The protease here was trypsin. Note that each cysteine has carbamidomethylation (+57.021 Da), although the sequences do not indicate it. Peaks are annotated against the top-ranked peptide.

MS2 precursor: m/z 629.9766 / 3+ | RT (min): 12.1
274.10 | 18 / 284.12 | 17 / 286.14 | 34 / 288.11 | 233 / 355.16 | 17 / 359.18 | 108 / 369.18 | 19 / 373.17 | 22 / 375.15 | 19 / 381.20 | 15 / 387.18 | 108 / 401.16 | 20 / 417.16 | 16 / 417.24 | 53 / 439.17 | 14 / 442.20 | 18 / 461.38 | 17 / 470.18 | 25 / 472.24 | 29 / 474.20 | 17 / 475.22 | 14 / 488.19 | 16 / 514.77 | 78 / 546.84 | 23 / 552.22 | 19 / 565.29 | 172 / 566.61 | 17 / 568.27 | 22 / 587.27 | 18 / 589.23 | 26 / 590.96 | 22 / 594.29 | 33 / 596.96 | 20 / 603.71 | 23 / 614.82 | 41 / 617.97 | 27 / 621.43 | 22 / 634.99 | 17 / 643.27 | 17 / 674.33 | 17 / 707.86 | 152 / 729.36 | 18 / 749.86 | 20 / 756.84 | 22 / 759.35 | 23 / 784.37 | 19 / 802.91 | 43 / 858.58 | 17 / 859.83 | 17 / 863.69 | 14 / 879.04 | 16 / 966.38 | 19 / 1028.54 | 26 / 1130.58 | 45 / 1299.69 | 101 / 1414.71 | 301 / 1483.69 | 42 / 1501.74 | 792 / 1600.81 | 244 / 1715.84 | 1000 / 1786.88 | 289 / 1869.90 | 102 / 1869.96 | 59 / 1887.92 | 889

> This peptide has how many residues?
18 amino acid residues.

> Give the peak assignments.
274.10: internal SDA, 286.14: internal ADV, 288.11: b(3), 369.18: b(4)-H2O, 373.17: internal ADVS, 387.18: b(4), 417.16: internal DVSD, 417.24: y(4), 514.77: y(9)++, 565.29: y(10)++, 589.23: b(6), 614.82: y(11)++, 674.33: y(6), 707.86: y(13)++, 759.35: b(8), 1028.54: y(9), 1299.69: y(12), 1414.71: y(13), 1501.74: y(14), 1600.81: y(15), 1715.84: y(16), 1786.88: y(17), 1887.92: prec

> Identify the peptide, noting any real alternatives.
{"TADVSDAVTPEKEQAAQK": "99%"}

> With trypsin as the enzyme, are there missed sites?
Cleavage was missed after K12, for a total of 1.

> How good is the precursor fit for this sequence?
By calculation the m/z is 629.9813, which means an error of -7.5 ppm.

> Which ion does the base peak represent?
The peak at m/z 1715.84 is the ion y(16), which here means the last 16 residues (DVSDAVTPEKEQAAQK), charge 1+.

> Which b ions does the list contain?
b3, b4, b6 and b8.